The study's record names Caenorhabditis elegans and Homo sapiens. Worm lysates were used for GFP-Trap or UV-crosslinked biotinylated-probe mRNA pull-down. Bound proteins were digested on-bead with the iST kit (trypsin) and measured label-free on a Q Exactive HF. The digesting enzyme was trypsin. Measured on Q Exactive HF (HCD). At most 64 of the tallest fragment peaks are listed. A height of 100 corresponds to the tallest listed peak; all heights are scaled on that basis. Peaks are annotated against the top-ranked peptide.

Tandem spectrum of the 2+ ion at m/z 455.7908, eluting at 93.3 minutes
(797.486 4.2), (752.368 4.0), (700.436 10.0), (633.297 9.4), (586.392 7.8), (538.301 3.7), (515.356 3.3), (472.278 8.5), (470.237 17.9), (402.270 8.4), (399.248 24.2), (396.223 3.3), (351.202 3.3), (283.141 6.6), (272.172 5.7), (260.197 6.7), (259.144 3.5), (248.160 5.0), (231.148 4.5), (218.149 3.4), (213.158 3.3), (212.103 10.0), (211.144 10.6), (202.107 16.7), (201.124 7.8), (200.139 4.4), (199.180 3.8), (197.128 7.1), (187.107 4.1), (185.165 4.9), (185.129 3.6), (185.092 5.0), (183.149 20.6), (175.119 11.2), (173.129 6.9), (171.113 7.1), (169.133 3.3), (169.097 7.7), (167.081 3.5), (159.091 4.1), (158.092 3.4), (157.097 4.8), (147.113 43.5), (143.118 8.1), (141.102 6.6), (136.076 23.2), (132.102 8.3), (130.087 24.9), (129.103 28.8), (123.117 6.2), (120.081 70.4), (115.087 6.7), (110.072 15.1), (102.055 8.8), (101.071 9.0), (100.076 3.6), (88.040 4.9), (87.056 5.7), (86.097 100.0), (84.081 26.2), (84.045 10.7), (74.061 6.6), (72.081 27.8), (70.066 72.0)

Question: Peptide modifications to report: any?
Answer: No, none.

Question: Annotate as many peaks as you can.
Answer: 70.066 (Imm-P) | 84.081 (Imm-K-NH3) | 86.097 (Imm-L/I) | 87.056 (Imm-N) | 129.103 (y1-H2O+) | 130.087 (y1-NH3+) | 147.113 (y1+) | 183.149 (a2+) | 185.129 (AI internal) | 211.144 (b2+) | 212.103 (PN internal) | 260.197 (y2+) | 283.141 (PNA internal) | 396.223 (b4+) | 399.248 (y8++) | 402.270 (y4+) | 515.356 (y5+) | 538.301 (PNAIAA internal) | 586.392 (y6+) | 700.436 (y7+) | 797.486 (y8+)

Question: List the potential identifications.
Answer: LPNAIAALK
Probability: 99%